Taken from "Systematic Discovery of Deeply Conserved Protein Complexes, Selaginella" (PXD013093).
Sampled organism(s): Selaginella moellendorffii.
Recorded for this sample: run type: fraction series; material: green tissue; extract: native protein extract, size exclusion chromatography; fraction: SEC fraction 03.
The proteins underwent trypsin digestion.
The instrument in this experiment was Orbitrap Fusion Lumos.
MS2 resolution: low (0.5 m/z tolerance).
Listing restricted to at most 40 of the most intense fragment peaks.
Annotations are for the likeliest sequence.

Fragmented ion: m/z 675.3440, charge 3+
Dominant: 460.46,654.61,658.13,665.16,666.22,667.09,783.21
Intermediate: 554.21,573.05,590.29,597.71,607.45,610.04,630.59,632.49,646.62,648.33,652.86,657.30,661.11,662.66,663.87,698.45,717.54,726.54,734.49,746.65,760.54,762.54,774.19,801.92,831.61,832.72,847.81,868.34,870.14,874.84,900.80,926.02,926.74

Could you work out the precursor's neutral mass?
From (m/z − 1.00728) × 3 we get 2023.010 Da.

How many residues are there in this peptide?
It has 18 residues.

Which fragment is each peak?
460.46: y4+, 554.21: y10++, 590.29: b10++, 597.71: y11++, 630.59: y6+, 717.54: y7+, 726.54: b13++, 774.19: b14-H2O++, 783.21: b14++, 831.61: b7+, 868.34: b16++

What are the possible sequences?
GRFDELISLM[Oxidation]ESGLGLDR [confident, 99%]

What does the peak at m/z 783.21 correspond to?
Identity of m/z 783.21: b14++ - the first 14 residues (GRFDELISLMESGL), charge 2+.

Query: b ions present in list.
b7, b10, b13, b14 and b16.

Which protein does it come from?
Clathrin heavy chain (SELMODRAFT_149750, D8RTG1), residues 1308 to 1325 (shared; other genes: 1).